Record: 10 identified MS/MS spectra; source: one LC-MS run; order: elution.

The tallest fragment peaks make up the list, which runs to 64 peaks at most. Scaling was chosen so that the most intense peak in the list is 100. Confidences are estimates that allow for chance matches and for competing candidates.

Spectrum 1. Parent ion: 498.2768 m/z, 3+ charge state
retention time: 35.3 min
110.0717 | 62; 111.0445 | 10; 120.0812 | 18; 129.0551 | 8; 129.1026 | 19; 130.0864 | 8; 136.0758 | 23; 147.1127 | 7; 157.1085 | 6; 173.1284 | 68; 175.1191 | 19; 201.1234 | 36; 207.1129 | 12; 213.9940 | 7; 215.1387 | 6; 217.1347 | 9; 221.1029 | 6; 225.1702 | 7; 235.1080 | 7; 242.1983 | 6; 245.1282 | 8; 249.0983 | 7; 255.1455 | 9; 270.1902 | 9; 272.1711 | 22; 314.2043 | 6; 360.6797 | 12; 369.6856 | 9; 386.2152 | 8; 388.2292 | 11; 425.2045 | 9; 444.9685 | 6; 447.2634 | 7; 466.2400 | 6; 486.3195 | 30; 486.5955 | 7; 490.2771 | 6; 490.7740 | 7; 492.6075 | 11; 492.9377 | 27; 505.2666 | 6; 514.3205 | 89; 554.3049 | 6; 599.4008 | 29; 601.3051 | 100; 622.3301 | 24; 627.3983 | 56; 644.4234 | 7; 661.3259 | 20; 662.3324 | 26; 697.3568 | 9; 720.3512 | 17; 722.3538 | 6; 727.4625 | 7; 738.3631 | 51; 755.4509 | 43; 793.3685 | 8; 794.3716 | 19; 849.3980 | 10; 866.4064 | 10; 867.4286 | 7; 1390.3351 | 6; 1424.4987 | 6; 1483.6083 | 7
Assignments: 175.1191 (y1); 272.1711 (y2); 386.2152 (y3); 601.3051 (y5); 738.3631 (y6); 369.6856 (y6^2+); 270.1902 (b2); 627.3983 (b5); 314.2043 (b5^2+); 755.4509 (b6); 490.2771 (b8^2+); 554.3049 (b9^2+); 157.1085 (y1-18); 255.1455 (y2-17); 720.3512 (y6-18); 360.6797 (y6-18^2+); 849.3980 (y7-17); 425.2045 (y7-17^2+); 242.1983 (a2); 599.4008 (a5); 727.4625 (a6); 217.1347 (internal PF-28); 245.1282 (internal PF); 466.2400 (internal IQHS); 110.0717 (imm(H)); 120.0812 (imm(F)); 490.7740 (b8^2+ M+1)
Candidate: RLPFIQHSQNPR
ID confidence: 99%
Protein's organism: Homo sapiens

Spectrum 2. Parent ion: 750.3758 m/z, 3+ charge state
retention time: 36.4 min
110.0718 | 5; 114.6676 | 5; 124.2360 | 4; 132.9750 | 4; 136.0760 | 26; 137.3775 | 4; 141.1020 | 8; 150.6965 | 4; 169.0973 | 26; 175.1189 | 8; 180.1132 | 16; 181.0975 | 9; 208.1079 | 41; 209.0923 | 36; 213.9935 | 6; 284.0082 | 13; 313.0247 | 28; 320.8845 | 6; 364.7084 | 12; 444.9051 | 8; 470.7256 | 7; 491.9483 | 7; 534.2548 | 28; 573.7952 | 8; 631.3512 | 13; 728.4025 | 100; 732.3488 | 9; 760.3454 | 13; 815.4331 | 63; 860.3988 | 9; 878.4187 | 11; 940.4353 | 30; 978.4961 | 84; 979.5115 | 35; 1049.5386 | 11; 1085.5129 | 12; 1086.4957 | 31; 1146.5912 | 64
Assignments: 175.1189 (y1); 631.3512 (y5); 728.4025 (y6); 364.7084 (y6^2+); 815.4331 (y7); 978.4961 (y8); 1049.5386 (y9); 1146.5912 (y10); 573.7952 (y10^2+); 208.1079 (b2-18); 209.0923 (b2-17); 760.3454 (b7-17); 1085.5129 (b10-18); 1086.4957 (b10-17); 141.1020 (internal PA-28); 169.0973 (internal PA); 110.0718 (imm(H)); 136.0760 (imm(Y))
Candidate: QPPPHYGPTQPAYSPSQQLR
ID confidence: 90%
Protein's organism: Homo sapiens

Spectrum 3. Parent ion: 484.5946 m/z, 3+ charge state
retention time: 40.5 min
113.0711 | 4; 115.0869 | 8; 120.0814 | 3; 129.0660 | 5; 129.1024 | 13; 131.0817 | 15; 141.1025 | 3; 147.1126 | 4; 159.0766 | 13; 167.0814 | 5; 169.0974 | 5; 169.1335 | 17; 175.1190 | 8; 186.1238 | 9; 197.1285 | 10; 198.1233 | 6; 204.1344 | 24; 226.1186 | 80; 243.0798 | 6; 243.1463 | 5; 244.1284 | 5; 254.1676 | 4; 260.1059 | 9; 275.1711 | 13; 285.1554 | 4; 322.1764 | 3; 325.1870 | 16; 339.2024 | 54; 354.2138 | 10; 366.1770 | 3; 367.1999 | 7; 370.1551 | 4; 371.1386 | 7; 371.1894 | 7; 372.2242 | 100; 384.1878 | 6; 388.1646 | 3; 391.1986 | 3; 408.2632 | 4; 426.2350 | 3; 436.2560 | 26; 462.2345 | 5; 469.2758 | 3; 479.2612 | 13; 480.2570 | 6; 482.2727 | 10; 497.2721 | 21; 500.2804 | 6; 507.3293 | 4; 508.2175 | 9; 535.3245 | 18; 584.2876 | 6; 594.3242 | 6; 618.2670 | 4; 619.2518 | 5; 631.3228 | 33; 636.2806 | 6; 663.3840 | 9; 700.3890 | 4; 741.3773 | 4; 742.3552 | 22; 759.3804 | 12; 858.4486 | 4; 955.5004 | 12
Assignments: 147.1126 (y1); 204.1344 (y2); 275.1711 (y3); 372.2242 (y4); 500.2804 (y5); 631.3228 (y6); 759.3804 (y7); 858.4486 (y8); 955.5004 (y9); 159.0766 (b2); 384.1878 (b4); 497.2721 (b5); 594.3242 (b6); 129.1024 (y1-18); 186.1238 (y2-18); 354.2138 (y4-18); 742.3552 (y7-17); 366.1770 (b4-18); 479.2612 (b5-18); 131.0817 (a2); 469.2758 (a5); 129.0660 (internal AG); 141.1025 (internal PA-28); 169.0974 (internal PA); 169.1335 (internal PV-28); 197.1285 (internal PV); 198.1233 (internal PQ-28); 226.1186 (internal PQ); 260.1059 (internal QM); 325.1870 (internal PVQ); 339.2024 (internal PQL); 388.1646 (internal QMQ); 426.2350 (internal SPQL); 436.2560 (internal PQLP); 535.3245 (internal PQLPV); 584.2876 (internal PVQMQ); 663.3840 (internal PQLPVQ)
Candidate: ASPQLPVQMQPAGK
ID confidence: 99%
Protein's organism: Homo sapiens

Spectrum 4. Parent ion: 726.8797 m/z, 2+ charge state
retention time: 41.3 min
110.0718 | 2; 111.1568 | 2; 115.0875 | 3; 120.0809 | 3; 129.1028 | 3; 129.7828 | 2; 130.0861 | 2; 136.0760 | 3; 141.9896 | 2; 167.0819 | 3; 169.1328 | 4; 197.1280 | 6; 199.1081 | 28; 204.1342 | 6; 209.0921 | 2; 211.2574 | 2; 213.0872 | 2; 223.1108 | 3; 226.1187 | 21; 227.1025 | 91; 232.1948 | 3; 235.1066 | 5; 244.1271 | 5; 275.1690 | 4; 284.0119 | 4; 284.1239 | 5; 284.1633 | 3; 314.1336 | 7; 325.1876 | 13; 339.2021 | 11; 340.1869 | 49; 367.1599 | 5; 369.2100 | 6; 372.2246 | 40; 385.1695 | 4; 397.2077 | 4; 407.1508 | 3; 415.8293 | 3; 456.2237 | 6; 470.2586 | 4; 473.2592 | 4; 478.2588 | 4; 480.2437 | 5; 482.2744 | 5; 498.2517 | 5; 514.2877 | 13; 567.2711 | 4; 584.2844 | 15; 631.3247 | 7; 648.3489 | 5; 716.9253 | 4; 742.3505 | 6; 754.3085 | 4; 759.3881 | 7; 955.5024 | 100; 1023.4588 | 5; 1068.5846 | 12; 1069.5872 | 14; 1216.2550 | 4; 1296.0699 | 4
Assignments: 204.1342 (y2); 275.1690 (y3); 372.2246 (y4); 631.3247 (y6); 759.3881 (y7); 955.5024 (y9); 478.2588 (y9^2+); 1068.5846 (y10); 385.1695 (b4); 498.2517 (b5); 129.1028 (y1-18); 130.0861 (y1-17); 742.3505 (y7-17); 367.1599 (b4-18); 480.2437 (b5-18); 470.2586 (a5); 226.1187 (internal PAG); 314.1336 (internal SPQ[Deamidated]); 325.1876 (internal PVQ); 340.1869 (internal PQ[Deamidated]L); 456.2237 (internal PVQM); 584.2844 (internal PVQMQ); 1069.5872 (y10 M+1)
Candidate: ASPQ[Deamidated]LPVQMQPAGK
ID confidence: 99%
Protein's organism: Homo sapiens

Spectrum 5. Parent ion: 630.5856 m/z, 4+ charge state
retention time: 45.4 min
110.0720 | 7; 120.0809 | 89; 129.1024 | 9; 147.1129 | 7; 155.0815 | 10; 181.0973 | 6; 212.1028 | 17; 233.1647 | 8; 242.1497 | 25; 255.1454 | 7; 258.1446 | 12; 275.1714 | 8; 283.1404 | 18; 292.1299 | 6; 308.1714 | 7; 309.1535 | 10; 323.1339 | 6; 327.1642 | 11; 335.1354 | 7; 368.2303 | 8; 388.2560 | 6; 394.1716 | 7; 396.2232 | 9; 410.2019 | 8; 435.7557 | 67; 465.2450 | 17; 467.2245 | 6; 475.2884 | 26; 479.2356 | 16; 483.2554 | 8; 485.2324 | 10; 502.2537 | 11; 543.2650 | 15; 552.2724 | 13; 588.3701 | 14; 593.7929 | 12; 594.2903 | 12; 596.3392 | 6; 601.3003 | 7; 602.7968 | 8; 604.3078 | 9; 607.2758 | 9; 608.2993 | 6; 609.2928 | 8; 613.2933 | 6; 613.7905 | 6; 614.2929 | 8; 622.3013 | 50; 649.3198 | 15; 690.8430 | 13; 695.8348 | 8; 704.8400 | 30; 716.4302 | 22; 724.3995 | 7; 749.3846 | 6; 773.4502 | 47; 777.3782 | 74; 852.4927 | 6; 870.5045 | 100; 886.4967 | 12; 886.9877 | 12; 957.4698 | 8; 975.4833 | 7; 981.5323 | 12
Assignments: 147.1129 (y1); 275.1714 (y2); 388.2560 (y3); 475.2884 (y4); 588.3701 (y5); 716.4302 (y7); 773.4502 (y8); 870.5045 (y9); 435.7557 (y9^2+); 308.1714 (b3); 502.2537 (b5); 649.3198 (b6); 777.3782 (b7); 975.4833 (b9); 552.2724 (b10^2+); 602.7968 (b11^2+); 704.8400 (b13^2+); 129.1024 (y1-18); 258.1446 (y2-17); 852.4927 (y9-18); 981.5323 (y10-17); 957.4698 (b9-18); 479.2356 (b9-18^2+); 543.2650 (b10-18^2+); 593.7929 (b11-18^2+); 622.3013 (b12-18^2+); 695.8348 (b13-18^2+); 749.3846 (a7); 155.0815 (internal PG); 212.1028 (internal PGG); 242.1497 (internal LQ); 283.1404 (internal QPG); 309.1535 (internal QPT-18); 327.1642 (internal QPT); 396.2232 (internal LQPG); 483.2554 (internal PGGALS); 485.2324 (internal PTQTG); 110.0720 (imm(H)); 120.0809 (imm(F)); 594.2903 (b11-18^2+ M+1)
Candidate: AVHGHFQPTQTGFLQPGGALSLQK
ID confidence: 99%
Protein's organism: Homo sapiens

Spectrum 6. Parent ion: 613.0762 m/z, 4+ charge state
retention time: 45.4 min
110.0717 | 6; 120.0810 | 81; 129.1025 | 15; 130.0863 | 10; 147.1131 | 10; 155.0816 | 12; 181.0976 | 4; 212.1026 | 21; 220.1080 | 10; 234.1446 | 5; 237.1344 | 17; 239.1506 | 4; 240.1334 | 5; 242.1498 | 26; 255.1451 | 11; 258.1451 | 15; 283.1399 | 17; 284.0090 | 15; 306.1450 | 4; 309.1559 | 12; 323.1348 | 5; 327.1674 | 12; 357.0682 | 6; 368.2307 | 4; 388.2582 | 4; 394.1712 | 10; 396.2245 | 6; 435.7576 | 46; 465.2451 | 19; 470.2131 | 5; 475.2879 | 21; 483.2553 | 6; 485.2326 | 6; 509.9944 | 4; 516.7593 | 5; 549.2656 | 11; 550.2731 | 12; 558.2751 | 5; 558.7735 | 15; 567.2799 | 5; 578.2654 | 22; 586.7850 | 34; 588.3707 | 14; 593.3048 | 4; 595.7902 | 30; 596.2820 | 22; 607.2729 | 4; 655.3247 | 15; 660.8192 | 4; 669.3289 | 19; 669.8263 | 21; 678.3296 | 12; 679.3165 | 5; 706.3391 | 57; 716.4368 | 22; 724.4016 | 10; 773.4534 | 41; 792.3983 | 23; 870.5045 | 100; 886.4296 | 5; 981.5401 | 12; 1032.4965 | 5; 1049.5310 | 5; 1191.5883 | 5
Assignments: 147.1131 (y1); 388.2582 (y3); 475.2879 (y4); 588.3707 (y5); 716.4368 (y7); 773.4534 (y8); 870.5045 (y9); 435.7576 (y9^2+); 237.1344 (b2); 706.3391 (b6); 1032.4965 (b9); 516.7593 (b9^2+); 567.2799 (b10^2+); 595.7902 (b11^2+); 669.3289 (b12^2+); 129.1025 (y1-18); 130.0863 (y1-17); 258.1451 (y2-17); 981.5401 (y10-17); 886.4296 (b8-18); 558.2751 (b10-18^2+); 558.7735 (b10-17^2+); 586.7850 (b11-18^2+); 660.8192 (b12-17^2+); 155.0816 (internal PG); 212.1026 (internal PGG); 242.1498 (internal LQ); 283.1399 (internal QPG); 306.1450 (internal TGF); 309.1559 (internal QPT-18); 327.1674 (internal QPT); 396.2245 (internal LQPG); 470.2131 (internal GHFQ); 483.2553 (internal PGGALS); 110.0717 (imm(H)); 120.0810 (imm(F)); 669.8263 (b12^2+ M+1)
Candidate: VHGHFQPTQTGFLQPGGALSLQK selected as M+1
ID confidence: 90%
Protein's organism: Homo sapiens

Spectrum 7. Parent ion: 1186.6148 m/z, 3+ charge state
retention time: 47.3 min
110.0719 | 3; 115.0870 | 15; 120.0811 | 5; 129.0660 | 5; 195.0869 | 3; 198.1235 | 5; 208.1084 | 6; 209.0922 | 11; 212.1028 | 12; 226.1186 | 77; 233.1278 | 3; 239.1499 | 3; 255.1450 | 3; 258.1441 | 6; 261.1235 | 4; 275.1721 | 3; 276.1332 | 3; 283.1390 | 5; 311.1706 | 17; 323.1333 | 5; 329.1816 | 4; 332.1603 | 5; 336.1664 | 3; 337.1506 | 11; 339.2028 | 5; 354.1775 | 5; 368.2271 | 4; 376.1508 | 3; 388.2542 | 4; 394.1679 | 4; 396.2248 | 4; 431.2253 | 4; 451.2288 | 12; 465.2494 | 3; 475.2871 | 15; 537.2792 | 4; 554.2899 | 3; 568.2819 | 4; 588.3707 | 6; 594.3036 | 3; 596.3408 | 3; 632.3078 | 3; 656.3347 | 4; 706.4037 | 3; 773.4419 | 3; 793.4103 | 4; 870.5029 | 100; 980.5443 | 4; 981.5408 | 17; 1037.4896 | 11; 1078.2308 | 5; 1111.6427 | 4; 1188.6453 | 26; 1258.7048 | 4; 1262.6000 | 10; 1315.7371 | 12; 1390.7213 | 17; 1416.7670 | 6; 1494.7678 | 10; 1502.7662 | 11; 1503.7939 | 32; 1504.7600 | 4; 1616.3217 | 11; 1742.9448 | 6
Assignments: 275.1721 (y2); 388.2542 (y3); 475.2871 (y4); 588.3707 (y5); 773.4419 (y8); 870.5029 (y9); 1111.6427 (y11); 1258.7048 (y12); 1315.7371 (y13); 1416.7670 (y14); 1742.9448 (y17); 1502.7662 (y28^2+); 329.1816 (b3); 554.2899 (b5); 258.1441 (y2-17); 980.5443 (y10-18); 981.5408 (y10-17); 311.1706 (b3-18); 212.1028 (internal PGG); 283.1390 (internal QPG); 332.1603 (internal PYA); 339.2028 (internal LQP); 354.1775 (internal QPQ); 396.2248 (internal LQPG); 431.2253 (internal PYAV); 451.2288 (internal QPQP); 656.3347 (internal PQPYAV); 110.0719 (imm(H)); 120.0811 (imm(F))
Candidate: LSQPQPQPYAVHGHFQPTQTGFLQPGGALSLQK
ID confidence: 90%
Protein's organism: Homo sapiens

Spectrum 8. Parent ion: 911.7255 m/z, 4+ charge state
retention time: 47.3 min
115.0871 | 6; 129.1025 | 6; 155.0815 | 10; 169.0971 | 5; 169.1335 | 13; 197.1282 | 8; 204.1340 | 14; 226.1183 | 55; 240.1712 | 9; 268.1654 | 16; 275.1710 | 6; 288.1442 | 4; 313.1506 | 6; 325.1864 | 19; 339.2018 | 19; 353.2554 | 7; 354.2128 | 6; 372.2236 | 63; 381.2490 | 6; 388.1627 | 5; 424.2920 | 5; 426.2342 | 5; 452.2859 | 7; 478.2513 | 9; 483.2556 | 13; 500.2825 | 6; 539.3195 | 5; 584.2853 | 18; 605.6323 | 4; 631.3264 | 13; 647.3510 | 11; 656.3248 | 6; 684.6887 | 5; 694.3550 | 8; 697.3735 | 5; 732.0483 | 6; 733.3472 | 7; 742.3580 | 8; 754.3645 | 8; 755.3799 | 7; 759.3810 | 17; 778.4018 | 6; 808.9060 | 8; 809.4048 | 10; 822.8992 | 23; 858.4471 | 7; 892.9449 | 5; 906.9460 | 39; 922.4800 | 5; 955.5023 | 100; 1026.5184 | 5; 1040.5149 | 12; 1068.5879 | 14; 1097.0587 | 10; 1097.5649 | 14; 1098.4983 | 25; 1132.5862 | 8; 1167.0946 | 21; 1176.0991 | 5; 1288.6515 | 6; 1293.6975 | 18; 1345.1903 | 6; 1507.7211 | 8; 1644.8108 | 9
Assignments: 204.1340 (y2); 275.1710 (y3); 372.2236 (y4); 500.2825 (y5); 631.3264 (y6); 759.3810 (y7); 858.4471 (y8); 955.5023 (y9); 478.2513 (y9^2+); 1068.5879 (y10); 1293.6975 (y12); 647.3510 (y12^2+); 733.3472 (b7); 1098.4983 (b10); 1507.7211 (b14); 754.3645 (b14^2+); 822.8992 (b15^2+); 906.9460 (b17^2+); 656.3248 (b19^3+); 1040.5149 (b20^2+); 1097.0587 (b21^2+); 1132.5862 (b22^2+); 1176.0991 (b23^2+); 1288.6515 (b25^2+); 1345.1903 (b26^2+); 129.1025 (y1-18); 354.2128 (y4-18); 483.2556 (y5-17); 742.3580 (y7-17); 1167.0946 (b23-18^2+); 155.0815 (internal PG); 169.0971 (internal PA); 169.1335 (internal PV-28); 197.1282 (internal PV); 226.1183 (internal PQ); 268.1654 (internal PGL); 313.1506 (internal SPQ); 325.1864 (internal PVQ); 339.2018 (internal PQL); 381.2490 (internal PGLL); 388.1627 (internal QMQ); 426.2342 (internal SPQL); 452.2859 (internal PGLLA); 539.3195 (internal PGLLAS); 584.2853 (internal PVQMQ); 1097.5649 (b21^2+ M+1)
Candidate: SDSSSLRPMHPQALHPAPGLLASPQLPVQMQPAGK
ID confidence: 99%
Protein's organism: Homo sapiens

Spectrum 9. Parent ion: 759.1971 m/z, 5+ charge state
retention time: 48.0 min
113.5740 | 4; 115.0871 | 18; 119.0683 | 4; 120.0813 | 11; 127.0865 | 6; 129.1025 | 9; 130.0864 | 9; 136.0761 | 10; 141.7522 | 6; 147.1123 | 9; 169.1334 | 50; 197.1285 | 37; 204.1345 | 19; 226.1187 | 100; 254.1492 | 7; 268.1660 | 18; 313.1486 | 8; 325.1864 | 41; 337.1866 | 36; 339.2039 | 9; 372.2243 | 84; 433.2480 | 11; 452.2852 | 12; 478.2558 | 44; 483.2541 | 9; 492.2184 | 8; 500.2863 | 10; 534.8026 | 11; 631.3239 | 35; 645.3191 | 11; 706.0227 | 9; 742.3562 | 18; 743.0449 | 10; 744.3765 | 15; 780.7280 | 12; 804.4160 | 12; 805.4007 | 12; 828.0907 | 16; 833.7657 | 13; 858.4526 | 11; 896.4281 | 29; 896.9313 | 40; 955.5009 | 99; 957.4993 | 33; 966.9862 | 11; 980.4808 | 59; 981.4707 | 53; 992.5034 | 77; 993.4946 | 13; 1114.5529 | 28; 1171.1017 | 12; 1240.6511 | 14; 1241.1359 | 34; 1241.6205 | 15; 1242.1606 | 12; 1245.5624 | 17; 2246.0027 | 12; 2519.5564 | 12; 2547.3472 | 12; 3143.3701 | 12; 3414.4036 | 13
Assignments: 147.1123 (y1); 204.1345 (y2); 372.2243 (y4); 500.2863 (y5); 631.3239 (y6); 858.4526 (y8); 955.5009 (y9); 478.2558 (y9^2+); 534.8026 (y10^2+); 1245.5624 (b11); 896.4281 (b16^2+); 980.4808 (b18^2+); 743.0449 (b21^3+); 780.7280 (b22^3+); 804.4160 (b23^3+); 129.1025 (y1-18); 130.0864 (y1-17); 483.2541 (y5-17); 742.3562 (y7-17); 1240.6511 (b24-18^2+); 1241.1359 (b24-17^2+); 169.1334 (internal PV-28); 197.1285 (internal PV); 226.1187 (internal PQ); 268.1660 (internal PGL); 313.1486 (internal SPQ); 325.1864 (internal PVQ); 339.2039 (internal PQL); 452.2852 (internal PGLLA); 120.0813 (imm(F)); 896.9313 (b16^2+ M+1)
Candidate: FSDSSSLRPMHPQALHPAPGLLASPQLPVQMQPAGK selected as M+1
ID confidence: 85%
Protein's organism: Homo sapiens

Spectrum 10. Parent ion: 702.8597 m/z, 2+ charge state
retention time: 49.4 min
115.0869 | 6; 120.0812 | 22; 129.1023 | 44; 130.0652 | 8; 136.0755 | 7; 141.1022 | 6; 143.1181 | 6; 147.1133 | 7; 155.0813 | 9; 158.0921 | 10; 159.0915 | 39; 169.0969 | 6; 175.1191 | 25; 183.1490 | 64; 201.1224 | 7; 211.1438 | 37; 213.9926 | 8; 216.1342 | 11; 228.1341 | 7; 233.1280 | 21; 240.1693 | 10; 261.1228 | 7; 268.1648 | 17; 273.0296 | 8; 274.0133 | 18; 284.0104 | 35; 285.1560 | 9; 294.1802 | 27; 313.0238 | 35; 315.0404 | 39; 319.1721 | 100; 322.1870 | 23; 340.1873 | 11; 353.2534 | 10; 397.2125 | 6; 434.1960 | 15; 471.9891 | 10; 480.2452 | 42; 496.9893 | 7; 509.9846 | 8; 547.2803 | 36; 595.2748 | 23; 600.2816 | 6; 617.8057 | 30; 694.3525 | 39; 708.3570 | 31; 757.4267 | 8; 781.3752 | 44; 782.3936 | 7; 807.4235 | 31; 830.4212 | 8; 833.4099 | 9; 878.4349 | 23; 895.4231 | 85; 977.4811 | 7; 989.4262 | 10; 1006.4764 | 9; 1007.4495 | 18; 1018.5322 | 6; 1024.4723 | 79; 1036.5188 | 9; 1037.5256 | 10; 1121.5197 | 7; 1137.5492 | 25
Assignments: 175.1191 (y1); 319.1721 (y3); 434.1960 (y4); 547.2803 (y5); 694.3525 (y6); 781.3752 (y7); 895.4231 (y8); 1024.4723 (y9); 1137.5492 (y10); 617.8057 (y11^2+); 268.1648 (b3); 158.0921 (y1-17); 1007.4495 (y9-17); 143.1181 (a2); 240.1693 (a3); 155.0813 (internal GP); 183.1490 (internal PL-28); 211.1438 (internal PL); 340.1873 (internal PLE); 120.0812 (imm(F))
Candidate: LGPLENSFLDGSR
ID confidence: 99%
Protein's organism: Homo sapiens

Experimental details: Derived from Homo sapiens. Tandem mass spectra were obtained by HCD.